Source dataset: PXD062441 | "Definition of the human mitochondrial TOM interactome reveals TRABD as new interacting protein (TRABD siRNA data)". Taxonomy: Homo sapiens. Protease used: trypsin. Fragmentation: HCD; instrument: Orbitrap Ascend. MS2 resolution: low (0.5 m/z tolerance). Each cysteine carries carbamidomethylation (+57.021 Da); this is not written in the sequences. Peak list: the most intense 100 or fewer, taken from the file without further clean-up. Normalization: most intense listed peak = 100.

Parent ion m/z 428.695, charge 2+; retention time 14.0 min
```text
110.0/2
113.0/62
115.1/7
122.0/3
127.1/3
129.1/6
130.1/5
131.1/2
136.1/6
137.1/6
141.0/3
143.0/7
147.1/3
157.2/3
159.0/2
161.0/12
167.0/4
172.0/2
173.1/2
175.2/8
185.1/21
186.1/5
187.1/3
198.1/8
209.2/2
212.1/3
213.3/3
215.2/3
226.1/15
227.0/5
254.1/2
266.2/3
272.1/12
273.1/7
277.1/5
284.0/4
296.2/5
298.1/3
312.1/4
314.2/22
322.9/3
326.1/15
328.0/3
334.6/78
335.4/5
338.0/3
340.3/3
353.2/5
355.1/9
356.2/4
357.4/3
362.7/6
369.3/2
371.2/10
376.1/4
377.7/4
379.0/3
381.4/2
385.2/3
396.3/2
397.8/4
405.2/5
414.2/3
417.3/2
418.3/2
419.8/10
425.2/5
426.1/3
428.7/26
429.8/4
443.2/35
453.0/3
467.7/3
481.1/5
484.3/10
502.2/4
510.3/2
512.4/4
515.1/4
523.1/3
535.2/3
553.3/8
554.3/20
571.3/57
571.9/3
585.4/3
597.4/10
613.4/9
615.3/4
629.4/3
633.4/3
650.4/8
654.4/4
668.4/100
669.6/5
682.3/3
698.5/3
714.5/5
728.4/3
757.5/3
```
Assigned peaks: 161.0 [a2]; 185.1 [y1]; 296.2 [y2-H2O]; 314.2 [y2]; 334.6 [y5 2+]; 414.2 [b4]; 419.8 [p-H2O 2+]; 425.2 [y3-H2O]; 443.2 [y3]; 554.3 [y4-NH3]; 571.3 [y4]; 668.4 [y5]; 669.6 [y5 13C]
Rank 1: GMPQEER(+10) (secure)
Modified residues: a heavy SILAC label on R7 | Calculated monoisotopic mass: 855.3784 Da | Intensity explained: 44% | Backbone bonds with an ion: 5 of 6 | Order not shown by the fragments: G1-M2